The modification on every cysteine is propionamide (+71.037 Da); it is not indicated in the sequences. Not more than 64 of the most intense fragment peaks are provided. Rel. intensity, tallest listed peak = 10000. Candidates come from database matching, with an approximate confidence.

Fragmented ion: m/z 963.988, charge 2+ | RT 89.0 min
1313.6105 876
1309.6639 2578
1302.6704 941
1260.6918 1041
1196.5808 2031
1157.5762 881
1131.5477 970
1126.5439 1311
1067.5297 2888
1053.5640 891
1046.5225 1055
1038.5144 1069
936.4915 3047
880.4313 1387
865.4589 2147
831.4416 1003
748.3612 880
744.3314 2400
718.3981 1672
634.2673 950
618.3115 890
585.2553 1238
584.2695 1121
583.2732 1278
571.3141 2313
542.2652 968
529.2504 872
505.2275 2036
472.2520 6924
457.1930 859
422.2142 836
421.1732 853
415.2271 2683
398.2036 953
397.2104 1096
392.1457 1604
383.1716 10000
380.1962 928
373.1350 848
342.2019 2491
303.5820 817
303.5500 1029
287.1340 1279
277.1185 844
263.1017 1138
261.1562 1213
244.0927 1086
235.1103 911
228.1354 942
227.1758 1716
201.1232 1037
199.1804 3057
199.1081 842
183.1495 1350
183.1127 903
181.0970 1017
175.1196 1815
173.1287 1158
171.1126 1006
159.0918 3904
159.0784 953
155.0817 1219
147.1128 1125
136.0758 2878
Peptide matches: {"LLDFELEMAFFVGPGNK": "secure"}
Mods: none | Formula: C91H135N19O25S | Explained intensity: 40% | Bond coverage: 13 of 16 | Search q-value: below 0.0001 | Order not fixed by the main ion series: F4-E5, P14-G15
Marked peaks:
| m/z | ion |
|---|---|
| 147.1128 | y1 |
| 261.1562 | y2 |
| 415.2271 | y4 |
| 472.2520 | y5 |
| 571.3141 | y6 |
| 718.3981 | y7 |
| 865.4589 | y8 |
| 936.4915 | y9 |
| 1067.5297 | y10 |
| 1196.5808 | y11 |
| 1309.6639 | y12 |
| 227.1758 | b2 |
| 342.2019 | b3 |
| 618.3115 | b5 |
| 398.2036 | y4-NH3 |
| 199.1804 | a2 |
| 392.1457 | int. DFE |
| 505.2275 | int. LDFE |

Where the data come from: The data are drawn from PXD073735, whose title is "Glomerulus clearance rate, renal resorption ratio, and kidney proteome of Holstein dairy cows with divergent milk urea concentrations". Origin (species): Bos taurus. Conditions of this sample: strain: German Holstein; material: kidney cortex and medulla; medium: total mixed ration, 15% crude protein. The sample was digested using trypsin. Instrument for these spectra: Q Exactive HF.